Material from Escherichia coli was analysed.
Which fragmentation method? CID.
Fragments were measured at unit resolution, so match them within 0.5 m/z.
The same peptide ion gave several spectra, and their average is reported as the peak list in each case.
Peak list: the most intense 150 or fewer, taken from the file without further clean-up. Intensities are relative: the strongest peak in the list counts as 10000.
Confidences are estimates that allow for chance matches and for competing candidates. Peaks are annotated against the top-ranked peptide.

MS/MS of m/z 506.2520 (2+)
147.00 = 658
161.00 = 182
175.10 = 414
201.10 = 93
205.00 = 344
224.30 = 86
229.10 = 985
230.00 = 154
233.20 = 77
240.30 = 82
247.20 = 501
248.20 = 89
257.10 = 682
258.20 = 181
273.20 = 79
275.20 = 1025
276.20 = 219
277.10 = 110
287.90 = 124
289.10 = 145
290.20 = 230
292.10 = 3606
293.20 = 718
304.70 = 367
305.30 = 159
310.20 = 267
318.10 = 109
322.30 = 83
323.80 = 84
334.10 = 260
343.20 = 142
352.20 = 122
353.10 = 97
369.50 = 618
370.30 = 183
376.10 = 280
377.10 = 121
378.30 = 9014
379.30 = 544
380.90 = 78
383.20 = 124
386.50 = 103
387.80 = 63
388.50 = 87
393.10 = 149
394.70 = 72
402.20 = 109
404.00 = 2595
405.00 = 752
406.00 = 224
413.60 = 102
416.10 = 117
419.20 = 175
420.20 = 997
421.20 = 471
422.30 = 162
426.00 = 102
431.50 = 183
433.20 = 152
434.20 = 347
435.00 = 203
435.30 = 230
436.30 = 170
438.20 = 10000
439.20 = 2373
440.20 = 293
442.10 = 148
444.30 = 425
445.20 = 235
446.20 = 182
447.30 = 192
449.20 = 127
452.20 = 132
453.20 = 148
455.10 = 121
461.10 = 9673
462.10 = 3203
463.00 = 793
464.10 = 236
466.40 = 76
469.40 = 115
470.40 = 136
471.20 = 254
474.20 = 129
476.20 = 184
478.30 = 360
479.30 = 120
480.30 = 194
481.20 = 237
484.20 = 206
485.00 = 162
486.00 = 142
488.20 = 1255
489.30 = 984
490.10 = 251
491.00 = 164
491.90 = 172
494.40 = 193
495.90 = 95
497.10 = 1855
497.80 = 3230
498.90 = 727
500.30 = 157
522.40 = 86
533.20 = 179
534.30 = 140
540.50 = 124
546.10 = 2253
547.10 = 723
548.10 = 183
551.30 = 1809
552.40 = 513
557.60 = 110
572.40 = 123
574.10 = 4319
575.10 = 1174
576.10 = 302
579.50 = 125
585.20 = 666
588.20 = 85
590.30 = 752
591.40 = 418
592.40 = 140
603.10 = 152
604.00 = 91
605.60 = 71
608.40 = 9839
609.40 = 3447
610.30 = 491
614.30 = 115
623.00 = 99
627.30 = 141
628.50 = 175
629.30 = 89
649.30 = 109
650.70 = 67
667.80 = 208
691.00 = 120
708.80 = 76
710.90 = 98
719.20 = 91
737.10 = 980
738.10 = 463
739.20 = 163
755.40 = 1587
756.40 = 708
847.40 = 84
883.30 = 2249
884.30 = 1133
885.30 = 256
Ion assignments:
438.20,y3
608.40,y5
461.10,b4
378.30,y6 2+
574.10,b5
609.40,y5 isotope
462.10,b4 isotope
404.00,b3
439.20,y3 isotope
497.10,precursor-H2O 2+
551.30,y4
755.40,y6
575.10,b5 isotope
275.20,y2
420.20,y3-H2O
229.10,a2
737.10,b6
405.00,b3 isotope
756.40,y6 isotope
147.00,y1
552.40,y4 isotope
738.10,b6 isotope
376.10,a3
Assignment: C(pyrocam)LFGIYQK (secure)
Theoretical neutral mass: 1010.4895 Da; Matched intensity: 63%; Source protein: Galactose/methyl galactoside import ATP-binding protein MglA (mglA, P0AAG8); Protein positions: 58-65